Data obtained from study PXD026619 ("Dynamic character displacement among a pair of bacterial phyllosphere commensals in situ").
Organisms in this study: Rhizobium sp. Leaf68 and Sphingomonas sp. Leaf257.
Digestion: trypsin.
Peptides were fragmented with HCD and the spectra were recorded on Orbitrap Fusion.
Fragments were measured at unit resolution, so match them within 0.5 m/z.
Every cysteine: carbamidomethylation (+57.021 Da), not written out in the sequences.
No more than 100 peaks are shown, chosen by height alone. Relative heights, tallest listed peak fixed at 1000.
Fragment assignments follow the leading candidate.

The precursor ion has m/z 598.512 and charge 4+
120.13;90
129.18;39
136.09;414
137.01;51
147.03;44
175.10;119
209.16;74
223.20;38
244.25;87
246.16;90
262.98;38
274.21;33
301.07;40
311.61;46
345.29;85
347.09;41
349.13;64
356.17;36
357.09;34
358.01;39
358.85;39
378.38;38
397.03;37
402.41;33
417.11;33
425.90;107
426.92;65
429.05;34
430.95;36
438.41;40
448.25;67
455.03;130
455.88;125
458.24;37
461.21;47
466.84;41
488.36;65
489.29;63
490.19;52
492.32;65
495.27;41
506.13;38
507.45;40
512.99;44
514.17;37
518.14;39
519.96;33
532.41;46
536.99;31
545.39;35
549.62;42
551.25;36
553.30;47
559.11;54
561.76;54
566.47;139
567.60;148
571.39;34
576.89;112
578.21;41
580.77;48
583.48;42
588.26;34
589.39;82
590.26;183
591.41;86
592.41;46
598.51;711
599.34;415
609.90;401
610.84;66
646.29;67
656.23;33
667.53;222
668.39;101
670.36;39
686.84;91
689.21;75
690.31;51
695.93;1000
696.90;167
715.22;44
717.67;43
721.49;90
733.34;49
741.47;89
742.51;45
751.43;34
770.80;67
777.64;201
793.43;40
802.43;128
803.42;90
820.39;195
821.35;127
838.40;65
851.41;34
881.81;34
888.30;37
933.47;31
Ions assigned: 175.10 is y1; 448.25 is y4; 888.30 is y8; 566.47 is y10^2; 609.90 is y11^2; 667.53 is y12^2; 695.93 is y13^2; 777.64 is y14^2; 576.89 is y16^3; 751.43 is b7; 838.40 is b8; 686.84 is y13-H2O^2; 820.39 is b8-H2O; 136.09 is imm(Y); 821.35 is b8-H2O isotope
Candidate peptides:
1) EAYRGSSSYGDSSRGYGYTGDR [very strong, 99%]
Modified residues: none; Bond coverage: 10 of 21; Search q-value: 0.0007; Neutral mass: 2390.019 Da